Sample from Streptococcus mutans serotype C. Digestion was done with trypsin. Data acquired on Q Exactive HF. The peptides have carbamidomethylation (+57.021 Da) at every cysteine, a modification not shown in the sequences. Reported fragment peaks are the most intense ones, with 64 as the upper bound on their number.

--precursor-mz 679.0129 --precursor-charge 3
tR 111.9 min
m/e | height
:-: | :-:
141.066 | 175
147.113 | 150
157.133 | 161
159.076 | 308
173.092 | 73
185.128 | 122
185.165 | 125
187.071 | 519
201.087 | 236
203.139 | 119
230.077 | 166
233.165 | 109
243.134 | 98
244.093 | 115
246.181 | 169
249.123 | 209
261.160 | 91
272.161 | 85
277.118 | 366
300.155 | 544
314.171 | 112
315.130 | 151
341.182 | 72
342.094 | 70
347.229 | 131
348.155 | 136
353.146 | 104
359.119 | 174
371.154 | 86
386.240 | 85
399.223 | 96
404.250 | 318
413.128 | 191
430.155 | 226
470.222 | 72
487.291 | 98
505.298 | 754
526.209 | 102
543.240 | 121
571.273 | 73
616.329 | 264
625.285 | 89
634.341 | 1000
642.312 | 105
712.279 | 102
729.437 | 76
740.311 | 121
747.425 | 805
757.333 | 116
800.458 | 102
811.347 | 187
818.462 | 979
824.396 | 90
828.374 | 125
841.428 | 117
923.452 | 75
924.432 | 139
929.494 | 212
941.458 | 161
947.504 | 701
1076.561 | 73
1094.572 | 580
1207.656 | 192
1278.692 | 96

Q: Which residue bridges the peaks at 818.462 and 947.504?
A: A gap of 129.042 fits glutamate (E), residue mass 129.043.

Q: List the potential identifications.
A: GELVDNEALFEALETGTVK
Probability correct: 99%

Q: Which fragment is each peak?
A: y1 147.113 | internal AL-CO 157.133 | a2 159.076 | internal EA-CO 173.092 | internal AL 185.128 | b2 187.071 | internal EA 201.087 | internal DN 230.077 | internal LF-CO 233.165 | internal EL 243.134 | internal NE 244.093 | y2 246.181 | internal FE-CO 249.123 | internal LF 261.160 | a3 272.161 | internal FE 277.118 | b3 300.155 | internal EAL 314.171 | internal NEA 315.130 | y3 347.229 | internal FEA 348.155 | internal DNE 359.119 | y4-H2O 386.240 | b4 399.223 | y4 404.250 | internal DNEA 430.155 | y5-H2O 487.291 | y5 505.298 | y6-H2O 616.329 | y6 634.341 | b7-NH3 740.311 | y7 747.425 | b7 757.333 | y8-H2O 800.458 | b8-NH3 811.347 | y8 818.462 | b8 828.374 | b9-H2O 923.452 | b9-NH3 924.432 | y9-H2O 929.494 | b9 941.458 | y9 947.504 | y10-H2O 1076.561 | y10 1094.572 | y11 1207.656 | y12 1278.692

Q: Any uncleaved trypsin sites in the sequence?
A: The peptide contains none.

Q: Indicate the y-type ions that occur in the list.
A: y1, y2, y3, y4, y5, y6, y7, y8, y9, y10, y11 and y12.